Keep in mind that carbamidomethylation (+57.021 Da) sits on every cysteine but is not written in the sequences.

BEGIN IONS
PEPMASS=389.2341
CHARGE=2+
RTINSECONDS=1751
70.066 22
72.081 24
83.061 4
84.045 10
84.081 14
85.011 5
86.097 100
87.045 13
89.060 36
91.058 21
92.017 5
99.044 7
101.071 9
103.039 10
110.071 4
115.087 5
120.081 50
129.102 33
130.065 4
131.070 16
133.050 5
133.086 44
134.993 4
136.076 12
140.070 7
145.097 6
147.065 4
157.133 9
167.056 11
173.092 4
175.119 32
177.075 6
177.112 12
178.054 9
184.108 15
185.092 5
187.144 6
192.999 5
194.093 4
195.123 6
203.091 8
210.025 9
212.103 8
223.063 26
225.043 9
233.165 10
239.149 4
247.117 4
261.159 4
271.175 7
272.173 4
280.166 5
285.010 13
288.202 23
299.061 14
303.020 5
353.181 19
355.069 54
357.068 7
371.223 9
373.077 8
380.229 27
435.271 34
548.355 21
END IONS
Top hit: TAVAFLR
Chance of being right: 90%
Modified residues: none | Explained intensity: 33% | Cleavages seen: 4 of 6 | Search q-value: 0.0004 | Neutral mass: 776.454 Da
Assignments: 72.081 -> imm. V, 86.097 -> imm. L/I, 120.081 -> imm. F, 145.097 -> a2, 173.092 -> b2, 175.119 -> y1, 271.175 -> y2-NH3, 288.202 -> y2, 380.229 -> precursor-H2O++, 435.271 -> y3

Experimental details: In terms of species, the sample is from Arabidopsis thaliana. Experimental condition: strain: Col-0; material: seedlings; time: 2 weeks old. The digestion used trypsin. Fragmentation by HCD; spectra measured on Q Exactive.